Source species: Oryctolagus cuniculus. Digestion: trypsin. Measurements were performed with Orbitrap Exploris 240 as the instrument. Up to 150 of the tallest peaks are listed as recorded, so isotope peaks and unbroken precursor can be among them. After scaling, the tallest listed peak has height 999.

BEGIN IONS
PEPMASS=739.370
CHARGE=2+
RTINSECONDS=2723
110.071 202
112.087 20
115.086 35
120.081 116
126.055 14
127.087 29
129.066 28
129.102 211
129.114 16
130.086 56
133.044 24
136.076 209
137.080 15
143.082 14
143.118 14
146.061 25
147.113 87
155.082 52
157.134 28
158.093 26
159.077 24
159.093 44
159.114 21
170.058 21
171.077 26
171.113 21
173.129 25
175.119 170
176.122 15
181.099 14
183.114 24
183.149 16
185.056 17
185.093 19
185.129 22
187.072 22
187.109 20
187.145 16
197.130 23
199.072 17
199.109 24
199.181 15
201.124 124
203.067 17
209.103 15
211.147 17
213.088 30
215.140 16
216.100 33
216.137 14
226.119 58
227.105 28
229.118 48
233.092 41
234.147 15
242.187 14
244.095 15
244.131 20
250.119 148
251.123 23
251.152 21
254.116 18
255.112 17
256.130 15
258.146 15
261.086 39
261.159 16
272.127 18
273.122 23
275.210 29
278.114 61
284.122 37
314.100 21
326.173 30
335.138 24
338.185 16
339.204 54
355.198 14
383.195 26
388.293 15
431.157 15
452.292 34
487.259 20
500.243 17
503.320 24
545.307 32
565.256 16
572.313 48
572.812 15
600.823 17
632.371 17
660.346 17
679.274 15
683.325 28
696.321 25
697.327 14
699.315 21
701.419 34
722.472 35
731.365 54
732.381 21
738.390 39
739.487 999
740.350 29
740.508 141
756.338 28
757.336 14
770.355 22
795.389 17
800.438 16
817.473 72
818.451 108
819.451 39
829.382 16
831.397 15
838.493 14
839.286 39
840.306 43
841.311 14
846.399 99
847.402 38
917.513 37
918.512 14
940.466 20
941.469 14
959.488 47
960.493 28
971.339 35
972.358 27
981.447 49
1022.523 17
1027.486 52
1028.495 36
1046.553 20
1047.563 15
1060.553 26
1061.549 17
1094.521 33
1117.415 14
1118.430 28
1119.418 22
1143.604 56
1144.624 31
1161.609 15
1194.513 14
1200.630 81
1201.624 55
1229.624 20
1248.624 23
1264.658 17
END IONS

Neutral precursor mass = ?
That works out to 1476.725 Da: (m/z − 1.00728) × 2.

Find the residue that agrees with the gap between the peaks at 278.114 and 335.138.
The peaks are 57.024 apart, matching glycine (G) with residue mass 57.021.

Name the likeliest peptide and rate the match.
NYGPEVWEDIKK
How sure: confident

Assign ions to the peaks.
y1-H2O+ = 129.102, y1-NH3+ = 130.086, immonium Y = 136.076, immonium Y M+1 = 137.080, y1+ = 147.113, immonium W = 159.093, a2+ = 250.119, a2+ M+1 = 251.123, b2-NH3+ = 261.086, y2+ = 275.210, b2+ = 278.114, int. PEV = 326.173, b3+ = 335.138, int. GPEV = 383.195, y3+ = 388.293, int. WED = 431.157, y4+ = 503.320, y9++ = 572.313, y9++ M+1 = 572.812, y10++ = 600.823, y5+ = 632.371, y6-H2O+ = 800.438, y6+ = 818.451, y6+ M+1 = 819.451, y7+ = 917.513, y7+ M+1 = 918.512, y8+ = 1046.553, y8+ M+1 = 1047.563, y9+ = 1143.604, y10+ = 1200.630, y10+ M+1 = 1201.624

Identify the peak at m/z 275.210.
m/z 275.210 is assigned as y2+, that is, the last 2 residues (KK), charge 1+.

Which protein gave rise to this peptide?
Guanylate cyclase soluble subunit beta-1 (GUCY1B1, A0A5F9C2Q3), residues 16 to 27.